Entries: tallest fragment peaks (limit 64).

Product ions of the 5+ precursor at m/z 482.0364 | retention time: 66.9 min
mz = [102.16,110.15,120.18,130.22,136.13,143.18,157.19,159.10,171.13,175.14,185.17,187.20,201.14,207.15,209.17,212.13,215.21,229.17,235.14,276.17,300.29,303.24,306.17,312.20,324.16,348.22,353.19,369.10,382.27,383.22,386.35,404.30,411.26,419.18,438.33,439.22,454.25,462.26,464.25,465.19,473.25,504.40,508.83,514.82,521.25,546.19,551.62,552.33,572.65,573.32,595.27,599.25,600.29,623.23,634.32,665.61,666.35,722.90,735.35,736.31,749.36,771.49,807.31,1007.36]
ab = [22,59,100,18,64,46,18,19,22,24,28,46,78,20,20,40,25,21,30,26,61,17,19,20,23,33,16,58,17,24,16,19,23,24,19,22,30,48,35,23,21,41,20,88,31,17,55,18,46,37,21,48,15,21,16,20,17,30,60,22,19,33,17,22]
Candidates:
#1 IAYAFGLEPNWHAEAHHWTR | 0.99
Molecular formula: C113H152N32O28
Calculated mass: 2405.1454 Da
Matched intensity: 41%
Backbone bonds with an ion: 11 of 19
Source protein: Putative endodeoxyribonuclease (SPN3US_0206, G5DEU9)
Species: Salmonella phage
Measured neutral mass: 2405.146 Da
Residues whose order the peaks leave open: I1-A2, F5-E8, N10-H12, A13-E14, A15-H16
Fragment assignments: imm(H) 110.15, imm(F) 120.18, imm(Y) 136.13, a2 or y1-H2O 157.19, imm(W) 159.10, y1 175.14, b2 185.17, y2 276.17, y4++ 300.29, b3 348.22, y6++ 404.30, b4 419.18, y3 462.26, y8++ 504.40, y12+++ 514.82, y4 599.25, y4 13C 600.29, y11++ 722.90, y12++ 771.49, y6 807.31, y8 1007.36

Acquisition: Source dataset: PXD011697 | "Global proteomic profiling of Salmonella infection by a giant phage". Species sampled: Salmonella phage SPN3US. Experimental condition: material: cells; medium: M9CA medium with glucose. The proteins had been digested by trypsin. Measured on Orbitrap Fusion Lumos. Low-resolution MS/MS; allow 0.5 m/z on fragment masses.